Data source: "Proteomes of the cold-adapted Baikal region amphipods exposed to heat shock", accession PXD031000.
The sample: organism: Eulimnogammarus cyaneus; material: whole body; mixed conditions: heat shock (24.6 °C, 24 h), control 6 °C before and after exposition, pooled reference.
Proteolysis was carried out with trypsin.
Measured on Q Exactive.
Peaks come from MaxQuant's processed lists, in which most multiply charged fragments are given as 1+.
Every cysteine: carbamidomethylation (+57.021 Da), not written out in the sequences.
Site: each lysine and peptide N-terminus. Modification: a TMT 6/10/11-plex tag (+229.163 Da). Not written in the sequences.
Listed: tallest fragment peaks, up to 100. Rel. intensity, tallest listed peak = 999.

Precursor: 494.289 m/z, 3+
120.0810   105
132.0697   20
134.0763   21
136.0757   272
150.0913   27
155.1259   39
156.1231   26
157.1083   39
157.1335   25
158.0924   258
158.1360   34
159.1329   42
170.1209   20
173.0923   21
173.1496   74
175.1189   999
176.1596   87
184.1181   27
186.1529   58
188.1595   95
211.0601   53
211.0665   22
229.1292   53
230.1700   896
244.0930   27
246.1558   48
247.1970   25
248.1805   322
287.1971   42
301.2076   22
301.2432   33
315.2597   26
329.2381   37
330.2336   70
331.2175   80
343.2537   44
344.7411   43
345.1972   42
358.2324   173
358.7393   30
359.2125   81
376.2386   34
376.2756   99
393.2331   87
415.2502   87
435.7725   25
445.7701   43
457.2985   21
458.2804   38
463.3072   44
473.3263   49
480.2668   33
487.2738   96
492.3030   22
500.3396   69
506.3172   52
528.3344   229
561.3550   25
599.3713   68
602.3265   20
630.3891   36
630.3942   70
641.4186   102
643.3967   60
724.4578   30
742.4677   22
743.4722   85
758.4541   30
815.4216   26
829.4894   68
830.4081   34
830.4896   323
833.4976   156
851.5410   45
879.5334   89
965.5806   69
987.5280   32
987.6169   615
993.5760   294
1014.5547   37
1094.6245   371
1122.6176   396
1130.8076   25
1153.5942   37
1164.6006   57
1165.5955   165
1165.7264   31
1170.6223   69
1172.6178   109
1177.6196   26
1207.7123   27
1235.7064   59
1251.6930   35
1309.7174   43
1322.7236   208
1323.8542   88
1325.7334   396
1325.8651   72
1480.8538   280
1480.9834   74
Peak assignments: {"175.1189": "y1", "246.1558": "y2", "602.3265": "y5", "359.2125": "b1", "358.7393": "b2 2+", "879.5334": "b3", "993.5760": "b4", "1122.6176": "b5", "1235.7064": "b6", "157.1083": "y1-H2O", "158.0924": "y1-NH3", "229.1292": "y2-NH3", "331.2175": "a1", "851.5410": "a3", "965.5806": "a4", "1094.6245": "a5", "1207.7123": "a6", "1480.8538": "parent", "136.0757": "Y immonium", "230.1700": "tag ion"}
Match: EKYNELAR
Probability: 98%
Not ruled out: none close
Modifications: only the fixed ones | Monoisotopic mass: 1479.8451 Da | Share of listed intensity explained: 42% | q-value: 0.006 | Precursor neutral mass: 1479.845 Da